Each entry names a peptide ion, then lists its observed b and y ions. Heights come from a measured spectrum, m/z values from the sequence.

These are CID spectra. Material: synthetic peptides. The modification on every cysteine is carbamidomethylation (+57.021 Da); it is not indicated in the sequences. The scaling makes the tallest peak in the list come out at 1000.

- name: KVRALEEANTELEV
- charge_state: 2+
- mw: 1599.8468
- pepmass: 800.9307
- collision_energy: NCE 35
Product m/z,relative abundance,label
360.213,30,y3
384.272,20,b3
413.743,10,b7(2+)
455.309,20,b4
489.255,20,y4
506.283,20,b9(2+)
556.807,50,b10(2+)
568.393,80,b5
590.303,40,y5
621.328,230,b11(2+)
677.870,710,b12(2+)
687.349,20,y12(2+)
697.436,150,b6
704.346,30,y6
736.883,70,y13(2+)
742.391,1000,b13(2+)
775.383,20,y7
826.478,140,b7
897.515,120,b8
904.426,20,y8
1011.558,120,b9
1033.468,10,y9
1112.606,70,b10
1241.648,170,b11
1354.733,90,b12
1373.691,30,y12
1472.759,20,y13

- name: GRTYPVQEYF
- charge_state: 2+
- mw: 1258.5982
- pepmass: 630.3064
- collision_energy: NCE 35
Product m/z,relative abundance,label
329.150,140,y2
401.714,10,b7(2+)
458.192,60,y3
466.235,160,b8(2+)
478.241,190,b4
547.767,1000,b9(2+)
586.251,70,y4
674.362,140,b6
782.372,170,y6
802.421,170,b7
931.463,300,b8
1094.526,110,b9

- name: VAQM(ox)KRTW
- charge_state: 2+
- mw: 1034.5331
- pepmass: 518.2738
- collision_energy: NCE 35
Product m/z,relative abundance,label
299.171,91,b3
306.145,182,y2
416.229,364,b7(2+)
433.221,364,y6(2+)
446.207,91,b4
462.246,455,y3
468.740,1000,y7(2+)
590.341,273,y4
730.403,182,b6
737.376,273,y5
865.435,182,y6